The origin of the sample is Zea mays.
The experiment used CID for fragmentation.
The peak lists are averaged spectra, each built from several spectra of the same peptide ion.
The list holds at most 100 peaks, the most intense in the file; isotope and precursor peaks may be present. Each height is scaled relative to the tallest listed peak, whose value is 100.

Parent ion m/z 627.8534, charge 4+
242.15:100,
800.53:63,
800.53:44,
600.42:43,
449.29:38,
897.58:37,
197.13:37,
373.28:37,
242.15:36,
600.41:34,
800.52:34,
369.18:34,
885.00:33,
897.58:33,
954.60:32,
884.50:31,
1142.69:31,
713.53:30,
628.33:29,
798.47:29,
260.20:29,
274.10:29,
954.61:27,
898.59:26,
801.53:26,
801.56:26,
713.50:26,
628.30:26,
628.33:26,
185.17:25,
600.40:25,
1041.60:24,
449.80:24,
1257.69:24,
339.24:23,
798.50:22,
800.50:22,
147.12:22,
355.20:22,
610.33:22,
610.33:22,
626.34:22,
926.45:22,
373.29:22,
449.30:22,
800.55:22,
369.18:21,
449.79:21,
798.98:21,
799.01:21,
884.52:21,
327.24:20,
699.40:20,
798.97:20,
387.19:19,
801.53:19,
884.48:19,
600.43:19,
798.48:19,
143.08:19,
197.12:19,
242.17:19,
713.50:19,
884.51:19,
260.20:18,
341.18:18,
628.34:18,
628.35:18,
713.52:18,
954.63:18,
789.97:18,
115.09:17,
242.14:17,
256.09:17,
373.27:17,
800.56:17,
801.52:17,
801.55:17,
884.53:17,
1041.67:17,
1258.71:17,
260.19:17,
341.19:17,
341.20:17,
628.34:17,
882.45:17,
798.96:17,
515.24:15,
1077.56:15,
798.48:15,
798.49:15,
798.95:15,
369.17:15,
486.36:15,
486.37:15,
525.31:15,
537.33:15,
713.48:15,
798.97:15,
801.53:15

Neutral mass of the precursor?
Using (m/z − 1.00728) × 4, the mass is 2507.384 Da.

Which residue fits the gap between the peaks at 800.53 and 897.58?
Gap of 97.05 observed, consistent with residue mass 97.05 for proline (P).

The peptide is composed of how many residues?
25 amino acid residues.

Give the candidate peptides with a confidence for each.
AAVIGDTIGDPLKDTSGPSLNILIK [99%]

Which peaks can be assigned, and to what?
115.09 a2 | 143.08 b2 | 147.12 y1 | 242.15 b3 | 256.09 int(GDT-H2O) | 260.20 y2 | 274.10 int(GDT) | 339.24 int(PLK) | 373.28 y3 | 387.19 int(IGDT) | 449.29 y8²⁺ | 449.79 y8²⁺ M+1 | 449.80 y8²⁺ M+1 | 486.36 y4 | 525.31 int(PSLNI) | 600.41 y5 | 610.33 b7-H2O | 713.50 y6 | 789.97 y15-NH3²⁺ | 798.47 b9 | 798.48 y15²⁺ | 800.53 y7 | 884.50 y17²⁺ | 897.58 y8 | 898.59 y8 M+1 | 954.60 y9 | 1041.60 y10 | 1077.56 y21²⁺ | 1142.69 y11 | 1257.69 y12 | 1258.71 y12 M+1

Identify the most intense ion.
Peak at m/z 242.15, assigned b3: the first 3 residues (AAV), charge 1+.